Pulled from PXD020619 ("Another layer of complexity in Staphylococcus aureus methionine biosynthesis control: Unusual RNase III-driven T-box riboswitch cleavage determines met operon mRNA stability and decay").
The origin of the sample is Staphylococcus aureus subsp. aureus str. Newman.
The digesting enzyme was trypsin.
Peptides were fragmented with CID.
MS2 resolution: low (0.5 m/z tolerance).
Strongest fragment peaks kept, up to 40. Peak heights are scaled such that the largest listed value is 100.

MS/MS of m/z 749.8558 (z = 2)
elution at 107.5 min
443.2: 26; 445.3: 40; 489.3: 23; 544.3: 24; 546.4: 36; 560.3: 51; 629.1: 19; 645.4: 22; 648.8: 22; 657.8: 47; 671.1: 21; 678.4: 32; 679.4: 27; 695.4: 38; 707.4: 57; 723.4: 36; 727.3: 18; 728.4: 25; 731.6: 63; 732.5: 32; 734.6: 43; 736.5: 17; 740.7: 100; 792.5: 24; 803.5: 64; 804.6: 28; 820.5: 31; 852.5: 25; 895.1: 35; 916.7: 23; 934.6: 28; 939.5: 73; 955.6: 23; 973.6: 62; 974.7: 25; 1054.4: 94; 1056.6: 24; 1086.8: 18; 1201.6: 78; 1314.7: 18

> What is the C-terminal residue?
R = arginine.

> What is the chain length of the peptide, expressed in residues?
Residues: 12.

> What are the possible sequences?
ALIFDSEYDPYR[Label:13C(6)15N(4)]
Confidence in the match: 99%

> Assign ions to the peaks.
445.3 [y3 or b4], 560.3 [y4 or b5], 648.8 [y10-H2O++], 657.8 [y10++], 723.4 [y5], 740.7 [precursor-H2O++], 852.5 [y6], 939.5 [y7], 1054.4 [y8], 1201.6 [y9], 1314.7 [y10 or b11]